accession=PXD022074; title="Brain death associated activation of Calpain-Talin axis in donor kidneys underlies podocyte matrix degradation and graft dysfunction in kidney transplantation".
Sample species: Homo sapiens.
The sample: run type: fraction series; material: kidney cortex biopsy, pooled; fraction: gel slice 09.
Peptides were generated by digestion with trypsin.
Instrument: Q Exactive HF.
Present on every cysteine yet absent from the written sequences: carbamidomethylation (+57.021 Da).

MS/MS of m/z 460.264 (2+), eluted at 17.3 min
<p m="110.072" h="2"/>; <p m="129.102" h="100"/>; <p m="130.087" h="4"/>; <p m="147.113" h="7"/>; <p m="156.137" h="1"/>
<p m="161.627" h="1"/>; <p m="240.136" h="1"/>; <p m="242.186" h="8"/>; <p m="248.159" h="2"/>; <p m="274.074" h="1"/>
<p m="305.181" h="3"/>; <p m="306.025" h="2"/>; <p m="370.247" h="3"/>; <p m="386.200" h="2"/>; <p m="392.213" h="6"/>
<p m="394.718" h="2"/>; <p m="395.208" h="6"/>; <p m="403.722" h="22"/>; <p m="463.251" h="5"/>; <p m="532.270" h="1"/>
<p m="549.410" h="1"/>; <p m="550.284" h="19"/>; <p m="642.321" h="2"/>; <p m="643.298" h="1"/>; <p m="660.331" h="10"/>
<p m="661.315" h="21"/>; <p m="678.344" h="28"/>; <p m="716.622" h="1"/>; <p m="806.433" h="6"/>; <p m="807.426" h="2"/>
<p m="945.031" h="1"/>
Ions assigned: 129.102 y1-H2O, 678.344 y7, 403.722 y8(2+), 661.315 y7-NH3, 550.284 y6, 660.331 y7-H2O, 242.186 b2, 147.113 y1, 806.433 y8, 392.213 y4, 395.208 y8-NH3(2+), 463.251 y5, 130.087 y1-NH3, 370.247 b3, 305.181 y3, 248.159 y2, 394.718 y8-H2O(2+), 532.270 y6-H2O
First choice: IKQSASGTK (high)
Modifications: none | Elemental formula: C38H70N12O14 | Calculated mass: 918.5134 Da | Explained intensity: 93% | Bonds covered: 8 of 8 | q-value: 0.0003